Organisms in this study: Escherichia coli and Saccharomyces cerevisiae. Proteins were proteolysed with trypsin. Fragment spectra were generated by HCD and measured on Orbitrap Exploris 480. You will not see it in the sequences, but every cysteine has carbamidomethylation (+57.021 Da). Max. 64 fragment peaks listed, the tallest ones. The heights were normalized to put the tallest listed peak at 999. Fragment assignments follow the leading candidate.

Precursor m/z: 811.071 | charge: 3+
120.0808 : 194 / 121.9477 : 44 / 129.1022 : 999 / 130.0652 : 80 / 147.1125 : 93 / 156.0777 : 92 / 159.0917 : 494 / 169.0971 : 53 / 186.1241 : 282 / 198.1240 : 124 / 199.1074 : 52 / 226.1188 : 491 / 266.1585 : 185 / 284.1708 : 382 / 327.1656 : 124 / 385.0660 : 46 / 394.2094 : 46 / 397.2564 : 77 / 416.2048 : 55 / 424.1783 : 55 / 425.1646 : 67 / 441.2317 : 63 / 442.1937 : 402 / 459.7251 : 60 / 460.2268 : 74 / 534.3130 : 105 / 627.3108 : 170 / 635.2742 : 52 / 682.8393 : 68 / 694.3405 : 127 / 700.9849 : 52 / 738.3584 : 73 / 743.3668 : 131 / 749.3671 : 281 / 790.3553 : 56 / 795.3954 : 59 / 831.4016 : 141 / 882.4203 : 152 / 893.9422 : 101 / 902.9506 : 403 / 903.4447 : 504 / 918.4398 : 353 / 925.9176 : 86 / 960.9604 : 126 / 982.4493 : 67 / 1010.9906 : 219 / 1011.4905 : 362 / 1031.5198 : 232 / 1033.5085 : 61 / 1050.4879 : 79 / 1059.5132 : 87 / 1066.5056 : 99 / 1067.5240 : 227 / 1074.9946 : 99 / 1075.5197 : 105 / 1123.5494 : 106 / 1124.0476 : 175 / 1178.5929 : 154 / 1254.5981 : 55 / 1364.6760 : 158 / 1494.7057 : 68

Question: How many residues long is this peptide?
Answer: It contains 20 residues.

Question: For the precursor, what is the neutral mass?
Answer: Subtract 1.00728 from the m/z and multiply the result by 3: 2430.191 Da.

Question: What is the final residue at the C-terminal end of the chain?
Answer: K (lysine).

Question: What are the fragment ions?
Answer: 147.11: y1; 284.17: y2; 397.26: y3; 534.31: y4; 694.34: y5; 831.40: y6; 416.20: y6++; 918.44: y7; 459.73: y7++; 1031.52: y8; 1178.59: y9; 1364.68: y10; 682.84: y10++; 902.95: y14++; 1010.99: y16++; 1123.55: y18++; 749.37: y18+++; 186.12: b2; 627.31: b6; 1067.52: b10; 129.10: y1-H2O; 738.36: y11-H2O++; 795.40: y12-NH3++; 893.94: y14-H2O++; 1066.51: y17-NH3++; 169.10: b2-NH3; 394.21: b4-NH3; 198.12: int(PQ-CO); 199.11: int(PT); 226.12: int(PQ); 327.17: int(PQT); 441.23: int(PTLE); 442.19: int(PQTD); 120.08: immonium F; 159.09: immonium W; 903.44: y14++ 13C; 1011.49: y16++ 13C; 1124.05: y18++ 13C

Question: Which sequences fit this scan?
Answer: GKPQTDPTLEWFLSHCHIHK, probability 99%